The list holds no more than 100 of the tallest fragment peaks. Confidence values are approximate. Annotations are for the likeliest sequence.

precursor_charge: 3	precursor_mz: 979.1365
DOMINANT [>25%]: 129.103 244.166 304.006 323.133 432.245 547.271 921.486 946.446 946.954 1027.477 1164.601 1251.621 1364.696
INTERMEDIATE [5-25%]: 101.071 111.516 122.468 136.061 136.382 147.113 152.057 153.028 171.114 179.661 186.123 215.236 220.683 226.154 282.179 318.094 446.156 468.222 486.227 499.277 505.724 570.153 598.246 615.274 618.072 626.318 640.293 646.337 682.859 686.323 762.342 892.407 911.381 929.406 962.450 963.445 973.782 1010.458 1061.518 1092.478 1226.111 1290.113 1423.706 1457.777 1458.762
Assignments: y2 at 244.166, y1-H2O at 129.103, y11 at 1251.621, y17-NH3²⁺ M+1 at 946.954, y17-NH3²⁺ at 946.446, y8 at 921.486, y5 at 547.271, y4 at 432.245, y12 at 1364.696, b9 at 1027.477, y10 at 1164.601, y1 at 147.113, y6 at 646.337, b4 at 486.227, y19²⁺ at 1061.518, b8-NH3 at 911.381, y2-H2O at 226.154, b4-H2O at 468.222, b9-NH3 at 1010.458, y11²⁺ at 626.318, y12²⁺ at 682.859, b5 at 615.274, internal SDD at 318.094, b5-NH3 at 598.246, b6 at 686.323, b9-NH3²⁺ at 505.724, imm Q at 101.071
Candidates:
- DNKQEAQNVQSDDVLSNEFKVDSTPK [firm]
Modifications: none | Error: +1.2 ppm | Intensity explained: 62% | Bonds covered: 14 of 25 | Organism: Helicobacter cinaedi | Observed mass: 2934.388 Da | Order taken from the database: D1-Q4, N8-V9, Q10-V14, N17-E18, F19-K20, S23-T24

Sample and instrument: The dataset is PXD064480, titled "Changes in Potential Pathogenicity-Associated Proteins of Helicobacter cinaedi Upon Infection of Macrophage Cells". The sample comes from Helicobacter cinaedi CCUG 18818 = ATCC BAA-847. The sample: strain: ATCC BAA-847. For digestion, trypsin was used. Spectra were acquired on Q Exactive HF.